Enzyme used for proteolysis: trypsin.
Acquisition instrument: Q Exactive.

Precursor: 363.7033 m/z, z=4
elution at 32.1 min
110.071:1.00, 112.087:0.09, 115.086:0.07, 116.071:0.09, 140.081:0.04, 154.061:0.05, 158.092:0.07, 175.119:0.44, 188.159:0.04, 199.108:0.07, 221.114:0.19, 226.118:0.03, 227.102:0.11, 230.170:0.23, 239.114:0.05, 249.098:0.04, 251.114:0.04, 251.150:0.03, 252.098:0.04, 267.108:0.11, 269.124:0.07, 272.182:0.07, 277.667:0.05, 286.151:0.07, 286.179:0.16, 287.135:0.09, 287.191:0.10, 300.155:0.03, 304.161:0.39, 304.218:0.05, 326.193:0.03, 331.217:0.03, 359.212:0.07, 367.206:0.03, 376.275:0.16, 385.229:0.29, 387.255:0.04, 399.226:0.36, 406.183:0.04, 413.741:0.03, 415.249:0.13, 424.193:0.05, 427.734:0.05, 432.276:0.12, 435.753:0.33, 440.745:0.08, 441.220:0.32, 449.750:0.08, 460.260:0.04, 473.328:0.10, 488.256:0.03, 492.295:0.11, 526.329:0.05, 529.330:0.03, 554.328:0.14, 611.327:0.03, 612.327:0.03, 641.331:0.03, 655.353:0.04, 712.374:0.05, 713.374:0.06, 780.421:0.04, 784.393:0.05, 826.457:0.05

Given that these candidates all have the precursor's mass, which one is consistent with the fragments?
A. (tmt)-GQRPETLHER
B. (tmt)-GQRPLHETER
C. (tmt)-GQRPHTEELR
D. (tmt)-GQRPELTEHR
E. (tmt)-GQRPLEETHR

(A)
Matched b and y ions stand at 11 for A, 7 for B, 6 for C, 9 for D and 6 for E.

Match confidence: very high, 99%
Ion assignments: 175.119 (y1), 304.161 (y2), 441.220 (y3), 221.114 (y3²⁺), 655.353 (y5), 784.393 (y6), 287.191 (b1), 415.249 (b2), 286.179 (b3²⁺), 399.226 (b5²⁺), 449.750 (b6²⁺), 158.092 (y1-NH3), 286.151 (y2-H2O), 287.135 (y2-NH3), 424.193 (y3-NH3), 554.328 (b3-NH3), 277.667 (b3-NH3²⁺), 326.193 (b4-NH3²⁺), 780.421 (b5-NH3), 440.745 (b6-H2O²⁺), 387.255 (a2), 199.108 (internal PE-CO), 227.102 (internal PE), 239.114 (internal HE-CO), 249.098 (internal HE-H2O), 251.150 (internal LH), 267.108 (internal HE), 110.071 (immonium H), 112.087 (immonium R-NH3), 230.170 (whole tag)